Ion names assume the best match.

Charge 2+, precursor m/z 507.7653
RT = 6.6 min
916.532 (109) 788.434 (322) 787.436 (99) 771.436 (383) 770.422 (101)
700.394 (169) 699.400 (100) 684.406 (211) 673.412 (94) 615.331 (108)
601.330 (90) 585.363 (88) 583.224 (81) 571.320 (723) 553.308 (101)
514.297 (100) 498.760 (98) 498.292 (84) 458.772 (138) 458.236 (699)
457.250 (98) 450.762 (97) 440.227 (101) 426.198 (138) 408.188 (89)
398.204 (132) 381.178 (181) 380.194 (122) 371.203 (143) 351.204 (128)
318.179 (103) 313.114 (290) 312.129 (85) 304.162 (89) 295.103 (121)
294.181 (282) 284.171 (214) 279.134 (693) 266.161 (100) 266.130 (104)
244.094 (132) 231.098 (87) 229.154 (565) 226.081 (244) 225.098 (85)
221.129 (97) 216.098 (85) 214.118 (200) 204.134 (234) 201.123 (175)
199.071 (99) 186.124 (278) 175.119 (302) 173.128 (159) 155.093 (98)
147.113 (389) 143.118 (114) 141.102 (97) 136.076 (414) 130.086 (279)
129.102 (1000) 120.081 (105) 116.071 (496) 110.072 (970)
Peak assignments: 147.113 -> y1; 284.171 -> y2; 371.203 -> y3; 458.236 -> y4; 571.320 -> y5; 684.406 -> y6; 771.436 -> y7; 244.094 -> b2; 129.102 -> y1-H2O; 130.086 -> y1-NH3; 266.161 -> y2-H2O; 440.227 -> y4-H2O; 553.308 -> y5-H2O; 226.081 -> b2-H2O; 313.114 -> b3-H2O; 426.198 -> b4-H2O; 216.098 -> a2; 498.760 -> prec-H2O^2; 312.129 -> int(SSH); 110.072 -> immonium H
Proposed peptides:
1. ENSLISSHK (0.99)
Mods: none
Molecular formula: C42H71N13O16
Monoisotopic mass: 1013.5142 Da
Mass error: +1.8 ppm
Matched intensity: 46%
Bond coverage: 7 of 8
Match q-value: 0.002
Protein: V-type proton ATPase catalytic subunit A (VMA1, P17255)
Protein positions: 164-172
Organism: Saccharomyces cerevisiae
Specificity: one end was not made by the enzyme
Order taken from the database: E1-N2

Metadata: This sample is of Saccharomyces cerevisiae origin. Conditions of this sample: material: affinity-purified protein complexes from cell lysate; medium: YPD rich medium; time: grown to OD600 1.0; extract: anti-FLAG or IgG bead affinity purification, on-bead trypsin digest. The peptides result from digestion with trypsin. Recorded with HCD fragmentation (instrument: Q Exactive HF).